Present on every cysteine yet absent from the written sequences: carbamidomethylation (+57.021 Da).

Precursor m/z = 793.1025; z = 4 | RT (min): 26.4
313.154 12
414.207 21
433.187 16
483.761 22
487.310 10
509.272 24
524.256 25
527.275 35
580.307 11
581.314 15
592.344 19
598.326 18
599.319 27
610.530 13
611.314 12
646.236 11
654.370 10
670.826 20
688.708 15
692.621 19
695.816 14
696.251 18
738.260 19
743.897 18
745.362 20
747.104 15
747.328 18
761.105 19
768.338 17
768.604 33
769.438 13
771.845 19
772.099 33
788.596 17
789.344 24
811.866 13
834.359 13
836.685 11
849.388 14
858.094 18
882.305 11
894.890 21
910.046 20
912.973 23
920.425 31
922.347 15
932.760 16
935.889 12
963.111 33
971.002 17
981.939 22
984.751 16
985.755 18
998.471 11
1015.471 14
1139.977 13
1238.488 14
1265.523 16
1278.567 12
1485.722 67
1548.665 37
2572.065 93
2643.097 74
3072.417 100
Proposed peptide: SPQTLAPVGEDAM[+15.9949]KT[+79.9663]PS[+79.9663]PAAEDAREPEAK
P(correct): 60%
Other possibilities: anything else - 40%
Fragment assignments: [(2572.07, "y(23)"), (2643.10, "y(24)"), (527.28, "b(5)"), (768.60, "precursor-98^4+"), (509.27, "b(5)-18"), (894.89, "b(17)-98^2+"), (598.33, "b(6)"), (788.60, "precursor-18^4+"), (984.75, "b(27)^3+"), (811.87, "b(15)^2+"), (313.15, "b(3)"), (580.31, "b(6)-18")]

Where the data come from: Sampled organism(s): Homo sapiens. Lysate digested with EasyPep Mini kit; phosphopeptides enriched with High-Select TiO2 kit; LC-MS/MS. Recorded for this sample: strain: HEK293T; material: cell lysate; extract: TiO2 phosphopeptide enrichment. Protein digestion was performed with trypsin.